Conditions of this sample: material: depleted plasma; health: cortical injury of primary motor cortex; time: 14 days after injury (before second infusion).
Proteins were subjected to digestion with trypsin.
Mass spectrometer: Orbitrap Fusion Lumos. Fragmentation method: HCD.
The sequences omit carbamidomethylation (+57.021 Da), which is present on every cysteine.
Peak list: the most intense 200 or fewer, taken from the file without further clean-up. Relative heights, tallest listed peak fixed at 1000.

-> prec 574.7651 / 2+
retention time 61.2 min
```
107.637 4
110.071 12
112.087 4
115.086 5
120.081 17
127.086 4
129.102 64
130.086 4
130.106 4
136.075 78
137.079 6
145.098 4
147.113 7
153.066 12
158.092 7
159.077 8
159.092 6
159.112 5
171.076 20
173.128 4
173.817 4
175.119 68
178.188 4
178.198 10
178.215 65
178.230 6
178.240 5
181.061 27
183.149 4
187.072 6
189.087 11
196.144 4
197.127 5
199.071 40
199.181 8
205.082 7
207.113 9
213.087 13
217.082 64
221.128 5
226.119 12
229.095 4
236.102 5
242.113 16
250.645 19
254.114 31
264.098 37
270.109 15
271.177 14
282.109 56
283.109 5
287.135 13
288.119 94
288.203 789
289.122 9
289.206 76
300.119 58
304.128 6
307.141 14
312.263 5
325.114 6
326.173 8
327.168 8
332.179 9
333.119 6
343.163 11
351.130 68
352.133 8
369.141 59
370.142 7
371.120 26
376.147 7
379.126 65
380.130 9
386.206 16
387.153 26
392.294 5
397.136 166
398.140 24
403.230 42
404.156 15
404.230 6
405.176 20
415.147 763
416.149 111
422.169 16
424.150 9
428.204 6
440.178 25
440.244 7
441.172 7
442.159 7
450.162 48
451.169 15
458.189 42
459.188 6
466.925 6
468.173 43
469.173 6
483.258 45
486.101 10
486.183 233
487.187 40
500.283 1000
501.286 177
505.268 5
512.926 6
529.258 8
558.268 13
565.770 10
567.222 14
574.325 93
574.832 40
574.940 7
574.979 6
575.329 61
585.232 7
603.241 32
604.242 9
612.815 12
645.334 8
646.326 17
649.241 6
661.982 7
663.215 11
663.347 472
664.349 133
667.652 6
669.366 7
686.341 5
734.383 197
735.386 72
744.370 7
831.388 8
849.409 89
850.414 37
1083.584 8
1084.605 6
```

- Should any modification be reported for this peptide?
  Yes. What should be reported: cyclisation to pyroglutamate on the N-terminus.

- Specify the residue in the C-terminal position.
  R (arginine).

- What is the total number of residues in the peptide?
  Length: 10 residues.

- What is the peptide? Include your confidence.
  [Gln->pyro-Glu]-QSTDAYPDLR, confident, 99%

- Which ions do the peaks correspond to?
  [(112.087, "R-NH3 immonium"), (136.075, "Y immonium"), (137.079, "Y immonium isotope"), (158.092, "y_1-NH3"), (159.077, "int. DA-CO"), (171.076, "a_2"), (175.119, "y_1"), (181.061, "b_2-H2O"), (187.072, "int. DA"), (189.087, "int. ST"), (199.071, "b_2"), (213.087, "int. PD"), (217.082, "int. TD"), (270.109, "int. TDA-H2O"), (271.177, "y_2-NH3"), (282.109, "b_3-H2O"), (283.109, "b_3-H2O isotope"), (288.119, "int. TDA"), (288.203, "y_2"), (289.122, "int. TDA isotope"), (289.206, "y_2 isotope"), (300.119, "b_3"), (326.173, "int. PDL"), (332.179, "y_5++"), (386.206, "y_3-NH3"), (387.153, "a_4"), (397.136, "b_4-H2O"), (398.140, "b_4-H2O isotope"), (403.230, "y_3"), (404.230, "y_3 isotope"), (415.147, "b_4"), (416.149, "b_4 isotope"), (458.189, "a_5"), (459.188, "a_5 isotope"), (468.173, "b_5-H2O"), (469.173, "b_5-H2O isotope"), (483.258, "y_4-NH3"), (486.183, "b_5"), (487.187, "b_5 isotope"), (500.283, "y_4"), (501.286, "y_4 isotope"), (645.334, "y_5-H2O"), (646.326, "y_5-NH3"), (649.241, "b_6"), (663.347, "y_5"), (664.349, "y_5 isotope"), (734.383, "y_6"), (735.386, "y_6 isotope"), (849.409, "y_7"), (850.414, "y_7 isotope")]